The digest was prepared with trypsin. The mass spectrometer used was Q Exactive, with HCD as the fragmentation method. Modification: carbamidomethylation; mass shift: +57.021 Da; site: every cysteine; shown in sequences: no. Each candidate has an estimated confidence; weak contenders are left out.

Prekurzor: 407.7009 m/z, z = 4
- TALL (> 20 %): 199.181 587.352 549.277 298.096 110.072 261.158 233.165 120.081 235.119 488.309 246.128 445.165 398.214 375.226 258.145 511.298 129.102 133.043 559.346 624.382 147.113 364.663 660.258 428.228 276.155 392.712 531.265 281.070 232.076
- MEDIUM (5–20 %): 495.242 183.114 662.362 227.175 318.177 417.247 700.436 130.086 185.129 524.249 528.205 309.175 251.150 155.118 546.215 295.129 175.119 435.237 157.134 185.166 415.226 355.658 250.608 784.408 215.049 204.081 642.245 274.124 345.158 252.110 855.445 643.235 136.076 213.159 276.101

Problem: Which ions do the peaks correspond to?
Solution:
147.113 y1
261.158 y2
398.214 y3
511.298 y4
624.382 y5
784.408 y6
392.712 y6^2
855.445 y7
428.228 y7^2
298.096 b2
445.165 b3
546.215 b4
660.258 b5
129.102 y1-18
130.086 y1-17
528.205 b4-18
642.245 b5-18
643.235 b5-17
133.043 a1
345.158 internal-IAC
110.072 imm. H
120.081 imm. F

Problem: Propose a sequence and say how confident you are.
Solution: CHFTNIACLLHNK
How sure: 99%
Further peaks fit a co-eluting peptide: HPSLNIALVEK [z=3] - b2 235.119, y2 276.155, y3 375.226, b4 435.237, y4 488.309, b5 549.277, y5 559.346, b6 662.362